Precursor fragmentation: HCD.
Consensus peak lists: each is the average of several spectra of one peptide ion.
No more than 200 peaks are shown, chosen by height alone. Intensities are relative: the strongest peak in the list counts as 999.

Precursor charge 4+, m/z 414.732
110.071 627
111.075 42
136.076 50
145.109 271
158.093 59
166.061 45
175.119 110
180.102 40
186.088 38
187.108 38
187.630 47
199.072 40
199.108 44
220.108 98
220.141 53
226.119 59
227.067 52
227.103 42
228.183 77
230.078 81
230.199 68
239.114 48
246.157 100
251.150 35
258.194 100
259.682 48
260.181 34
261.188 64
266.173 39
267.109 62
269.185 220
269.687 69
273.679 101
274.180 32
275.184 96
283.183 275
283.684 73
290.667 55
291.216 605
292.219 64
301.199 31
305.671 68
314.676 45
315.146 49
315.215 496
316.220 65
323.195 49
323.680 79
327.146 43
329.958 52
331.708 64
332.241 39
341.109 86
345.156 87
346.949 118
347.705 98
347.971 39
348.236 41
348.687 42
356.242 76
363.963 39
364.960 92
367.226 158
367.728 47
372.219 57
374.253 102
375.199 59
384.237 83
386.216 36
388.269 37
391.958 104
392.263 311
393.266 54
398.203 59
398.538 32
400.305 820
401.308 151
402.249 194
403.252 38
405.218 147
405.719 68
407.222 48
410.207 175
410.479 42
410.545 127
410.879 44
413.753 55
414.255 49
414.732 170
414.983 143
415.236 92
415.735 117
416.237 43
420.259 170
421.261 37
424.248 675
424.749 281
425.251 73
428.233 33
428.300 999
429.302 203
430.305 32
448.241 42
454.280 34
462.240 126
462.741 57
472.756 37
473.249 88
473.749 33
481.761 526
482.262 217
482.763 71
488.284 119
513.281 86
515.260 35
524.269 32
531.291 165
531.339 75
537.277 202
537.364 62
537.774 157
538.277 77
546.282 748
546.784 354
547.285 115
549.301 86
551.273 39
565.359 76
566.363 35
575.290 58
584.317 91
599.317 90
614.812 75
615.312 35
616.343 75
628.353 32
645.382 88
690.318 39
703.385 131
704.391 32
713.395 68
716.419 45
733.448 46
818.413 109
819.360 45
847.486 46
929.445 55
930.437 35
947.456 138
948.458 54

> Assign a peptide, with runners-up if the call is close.
[iTRAQ4plex]-LGIHEDNANRTK[iTRAQ4plex]
How sure: 0.99

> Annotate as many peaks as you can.
m/z 110.071: immonium H
m/z 111.075: immonium H 13C
m/z 145.109: tag ion
m/z 158.093: internal NA-CO
m/z 186.088: internal NA
m/z 187.630: y2-H2O(2+)
m/z 230.078: internal DN
m/z 230.199: a1
m/z 239.114: internal HE-CO
m/z 251.150: internal IH
m/z 258.194: b1
m/z 266.173: y3-NH3(2+)
m/z 267.109: internal HE
m/z 283.183: b4(2+)
m/z 283.684: b4(2+) 13C
m/z 291.216: y1
m/z 292.219: y1 13C
m/z 315.215: b2
m/z 316.220: b2 13C
m/z 323.195: y4-NH3(2+)
m/z 331.708: y4(2+)
m/z 347.705: b5(2+)
m/z 367.226: y5(2+)
m/z 367.728: y5(2+) 13C
m/z 374.253: y2-H2O
m/z 392.263: y2
m/z 393.266: y2 13C
m/z 400.305: a3
m/z 401.308: a3 13C
m/z 405.218: b6(2+)
m/z 405.719: b6(2+) 13C
m/z 410.207: y9(3+)
m/z 410.479: precursor-NH3(4+)
m/z 410.545: y9(3+) 13C
m/z 410.879: y9(3+) 13C2
m/z 414.732: precursor(4+)
m/z 414.983: precursor(4+) 13C
m/z 415.236: precursor(4+) 13C2
m/z 424.248: y6(2+)
m/z 424.749: y6(2+) 13C
m/z 425.251: y6(2+) 13C2
m/z 428.300: b3
m/z 429.302: b3 13C
m/z 430.305: b3 13C2
m/z 462.240: b7(2+)
m/z 462.741: b7(2+) 13C
m/z 472.756: y7-H2O(2+)
m/z 473.249: y7-NH3(2+)
m/z 473.749: y7-NH3(2+) 13C
m/z 481.761: y7(2+)
m/z 482.262: y7(2+) 13C
m/z 482.763: y7(2+) 13C2
m/z 531.339: y3-NH3
m/z 537.277: y8-H2O(2+)
m/z 537.364: a4
m/z 537.774: y8-H2O(2+) 13C
m/z 538.277: y8-H2O(2+) 13C2
m/z 546.282: y8(2+)
m/z 546.784: y8(2+) 13C
m/z 547.285: y8(2+) 13C2
m/z 565.359: b4
m/z 566.363: b4 13C
m/z 614.812: y9(2+)
m/z 615.312: y9(2+) 13C
m/z 645.382: y4-NH3
m/z 716.419: y5-NH3
m/z 733.448: y5
m/z 847.486: y6

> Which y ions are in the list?
y1, y2, y4, y5, y6, y7, y8 and y9.

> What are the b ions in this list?
b1, b2, b3, b4, b5, b6 and b7.

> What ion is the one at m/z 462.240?
m/z 462.240, ion b7(2+), the first 7 residues (LGIHEDN), charge 2+.